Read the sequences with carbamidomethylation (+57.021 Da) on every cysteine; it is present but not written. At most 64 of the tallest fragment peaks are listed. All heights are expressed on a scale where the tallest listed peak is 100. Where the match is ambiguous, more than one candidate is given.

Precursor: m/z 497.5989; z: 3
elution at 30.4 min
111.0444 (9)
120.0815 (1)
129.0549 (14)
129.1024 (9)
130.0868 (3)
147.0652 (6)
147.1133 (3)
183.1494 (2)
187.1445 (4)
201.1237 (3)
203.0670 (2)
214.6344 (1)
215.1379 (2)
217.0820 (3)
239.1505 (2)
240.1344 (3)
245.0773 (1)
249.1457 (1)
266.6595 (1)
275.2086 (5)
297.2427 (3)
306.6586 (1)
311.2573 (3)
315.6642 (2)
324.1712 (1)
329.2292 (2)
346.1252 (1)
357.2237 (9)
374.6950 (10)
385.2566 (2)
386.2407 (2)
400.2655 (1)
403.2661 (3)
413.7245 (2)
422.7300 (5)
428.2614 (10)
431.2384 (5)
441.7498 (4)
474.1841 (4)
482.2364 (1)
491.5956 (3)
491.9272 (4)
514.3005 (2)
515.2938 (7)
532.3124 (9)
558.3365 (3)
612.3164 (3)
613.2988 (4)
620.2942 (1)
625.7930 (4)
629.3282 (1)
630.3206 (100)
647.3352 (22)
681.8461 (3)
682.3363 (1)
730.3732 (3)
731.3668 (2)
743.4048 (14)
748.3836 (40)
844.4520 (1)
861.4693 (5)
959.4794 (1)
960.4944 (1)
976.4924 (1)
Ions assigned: {"147.1133": "y1 +K", "275.2086": "y2 +K", "403.2661": "y3 +Q", "532.3124": "y4 +E", "266.6595": "y4²⁺", "647.3352": "y5 +D", "324.1712": "y5²⁺", "748.3836": "y6 +T", "374.6950": "y6²⁺", "861.4693": "y7 +I", "431.2384": "y7²⁺", "976.4924": "y8 +D", "357.2237": "b3 +RSL", "428.2614": "b4 +A", "214.6344": "b4²⁺", "515.2938": "b5 +S", "630.3206": "b6 +D", "315.6642": "b6²⁺", "743.4048": "b7 +I", "844.4520": "b8 +T", "422.7300": "b8²⁺", "959.4794": "b9 +D", "129.1024": "y1-H2O", "130.0868": "y1-NH3", "385.2566": "y3-H2O", "386.2407": "y3-NH3", "514.3005": "y4-H2O", "629.3282": "y5-H2O", "730.3732": "y6-H2O", "249.1457": "b5-H2O²⁺", "612.3164": "b6-H2O", "613.2988": "b6-NH3", "306.6586": "b6-H2O²⁺", "413.7245": "b8-H2O²⁺", "329.2292": "a3", "400.2655": "a4", "491.5956": "p-H2O³⁺", "491.9272": "p-NH3³⁺", "187.1445": "internal IT-CO", "201.1237": "internal SL", "203.0670": "internal SD", "215.1379": "internal IT", "217.0820": "internal TD", "245.0773": "internal DE", "346.1252": "internal TDE", "474.1841": "internal TDEQ"}
Suggested sequence: RSLASDITDEQKK (near certain)
Formula: C61H107N19O24
Calculated monoisotopic mass: 1489.7736 Da
Error: +0.8 ppm
Share of listed intensity explained: 83%
Protein's organism: Homo sapiens

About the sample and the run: Species of origin: Homo sapiens. Ions fragmented via HCD.